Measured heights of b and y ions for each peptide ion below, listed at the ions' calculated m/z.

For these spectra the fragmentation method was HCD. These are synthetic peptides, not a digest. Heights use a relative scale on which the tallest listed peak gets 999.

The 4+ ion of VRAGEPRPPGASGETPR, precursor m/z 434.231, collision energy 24
175.119 40 y1
187.113 30 y3++
257.143 30 b5++
272.172 180 y2
280.145 10 y5++
323.661 100 y6++
373.219 310 y3
383.720 40 b7++
384.235 20 b4
392.548 20 b12+++
407.883 20 y12+++
432.246 40 b8++
488.251 10 b15+++
502.262 210 y4
509.283 460 b10++
513.278 170 b5
544.802 999 b11++
545.617 50 y16+++
559.283 340 y5
588.318 290 b12++
611.320 60 y12++
616.828 240 b13++
646.315 80 y6
681.350 140 b14++

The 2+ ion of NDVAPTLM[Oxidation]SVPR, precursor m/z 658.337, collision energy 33
175.119 30 y1
230.077 899 b2
272.172 150 y2
329.146 979 b3
359.699 10 y6++
371.240 30 y3
400.183 110 b4
458.272 70 y4
458.750 410 y8++
494.268 80 y9++
605.308 70 y5
718.392 60 y6
819.439 70 y7
916.492 999 y8
987.529 440 y9
1086.598 60 y10

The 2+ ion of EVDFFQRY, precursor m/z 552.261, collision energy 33
182.081 180 y1
229.118 110 b2
338.182 190 y2
344.145 40 b3
380.692 30 y5++
466.241 490 y3
613.309 979 y4
760.378 559 y5
875.405 999 y6
974.473 40 y7

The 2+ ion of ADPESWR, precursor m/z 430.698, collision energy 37
175.119 260 y1
187.071 110 b2
337.666 260 y5++
361.198 90 y2
448.230 769 y3
577.273 999 y4
674.326 509 y5

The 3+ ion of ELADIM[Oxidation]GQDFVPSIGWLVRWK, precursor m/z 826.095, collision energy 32
147.113 30 y1
243.134 210 b2
314.171 40 b3
333.192 50 y2
429.198 150 b4
444.266 20 y6++
472.777 40 y7++
489.293 110 y3
529.319 40 y8++
542.282 40 b5
572.835 20 y9++
588.362 120 y4
621.361 430 y10++
670.896 40 y11++
689.317 30 b6
701.446 140 y5
801.943 50 y13++
865.972 20 y14++
887.525 90 y6
894.483 180 y15++
944.547 350 y7
968.001 160 y16++
989.424 50 b9
1024.543 50 y17++
1057.630 70 y8
1082.056 50 y18++
1117.575 50 y19++
1136.493 30 b10
1144.663 80 y9
1235.561 10 b11
1241.715 999 y10
1340.784 70 y11
1487.852 40 y12
1602.879 50 y13

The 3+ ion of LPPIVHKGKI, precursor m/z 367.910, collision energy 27
132.102 50 y1
211.144 350 b2
260.197 50 y2
291.690 20 y5++
308.197 30 b3
317.218 80 y3
341.224 60 y6++
397.766 70 y7++
445.313 160 y4
446.292 999 y8++
485.813 40 b9++
494.819 579 y9++
582.372 200 y5
681.441 400 y6
794.525 140 y7
891.577 140 y8

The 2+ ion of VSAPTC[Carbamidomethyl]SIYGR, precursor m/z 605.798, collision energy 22
187.108 70 b2
232.140 30 y2
258.145 40 b3
395.204 50 y3
477.229 999 y8++
508.288 20 y4
512.748 609 y9++
556.264 90 y10++
595.320 30 y5
755.350 40 y6
856.398 40 y7
953.451 430 y8
979.455 10 b9
1024.488 110 y9
1111.520 50 y10